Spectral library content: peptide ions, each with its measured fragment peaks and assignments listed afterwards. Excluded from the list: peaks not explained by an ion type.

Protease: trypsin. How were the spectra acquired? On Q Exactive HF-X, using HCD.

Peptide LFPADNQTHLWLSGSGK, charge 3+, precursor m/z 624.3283
101.073	5	immonium Q
110.073	13	immonium H
120.083	100	immonium F
129.104	28	y1-H2O
130.088	12	y1-NH3
147.115	23	y1
159.094	7	immonium W
186.126	8	y2-H2O
204.137	10	y2
233.168	93	a2
261.163	22	b2
284.128	9	int(PAD)
291.170	6	y3
348.194	12	y4
398.172	6	int(PADN)
435.226	31	y5
526.231	5	int(PADNQ)
537.610	86	y15+++
548.311	21	y6
627.284	4	int(PADNQT)
664.349	10	y12++
721.866	23	y13++
734.393	30	y7
757.385	32	y14++
796.900	8	y15-H2O++
797.401	11	y15-NH3++
805.911	58	y15++
847.477	14	y8
879.439	5	y16++
984.547	11	y9
1085.598	8	y10
Posterior probability: 99%

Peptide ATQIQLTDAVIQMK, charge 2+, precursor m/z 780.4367
101.073	85	immonium Q
129.104	40	y1-H2O
130.088	10	y1-NH3
145.099	9	a2
147.115	28	y1
155.084	38	b2-H2O
173.094	11	b2
187.146	10	int(LT-CO)
197.131	12	int(LT-H2O)
212.106	10	int(TQ-H2O)
214.158	20	int(QI-CO)
215.142	10	int(LT)
230.117	13	int(TQ)
242.153	33	int(QI)
278.157	28	y2
283.144	100	b3-H2O
301.155	89	b3
325.191	5	int(TQI-H2O)
343.202	7	int(TQI)
370.213	12	int(QIQ)
386.246	12	a4
387.193	9	int(TDAV)
388.206	18	y3-H2O
389.191	19	y3-NH3
396.227	7	b4-H2O
406.217	36	y3
414.237	34	b4
519.303	47	y4
524.292	7	b5-H2O
525.278	6	b5-NH3
542.300	13	b5
618.370	12	y5
637.375	6	b6-H2O
655.388	8	b6
685.388	14	y12-H2O++
689.412	23	y6
804.439	30	y7
905.488	73	y8
1018.573	69	y9
1128.618	12	y10-H2O
1129.607	31	y10-NH3
1146.633	66	y10
1259.721	35	y11
Posterior probability: 99%

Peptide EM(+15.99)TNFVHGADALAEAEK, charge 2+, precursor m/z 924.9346
129.104	25	y1-H2O
130.088	12	y1-NH3
147.115	39	y1
258.148	15	y2-H2O
259.079	8	b2-H2O
276.159	21	y2
277.089	10	b2
347.195	26	y3
361.191	24	int(NFV)
474.174	8	b4-H2O
476.244	16	y4
547.281	27	y5
621.238	19	b5-H2O
639.248	12	b5
731.403	18	y7
736.374	10	y14++
786.899	14	y15++
811.383	10	b7-CH4SO
846.428	10	y8
875.389	14	b7
892.939	100	precursor-CH4SO++
915.934	64	precursor-H2O++
974.492	59	y10
1111.552	70	y11
1118.472	8	b10
1210.618	24	y12
1302.609	7	b12
Posterior probability: 99%

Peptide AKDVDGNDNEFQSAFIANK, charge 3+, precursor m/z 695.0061
101.073	19	immonium Q
102.057	13	immonium E
120.083	100	immonium F
129.104	82	y1-H2O
130.088	26	y1-NH3
147.115	65	y1
200.142	15	b2
244.132	13	y2-NH3
261.160	25	y2
315.171	18	b3
332.198	44	y3
414.239	13	b4
430.741	12	y8-H2O++
445.284	21	y4
529.276	20	b5
529.730	15	b10++
592.356	27	y5
663.388	22	y6
750.427	68	y7
815.361	11	b8
861.458	22	y8-NH3
878.487	33	y8
929.403	14	b9
1025.565	19	y9
1058.457	41	b10
Posterior probability: 99%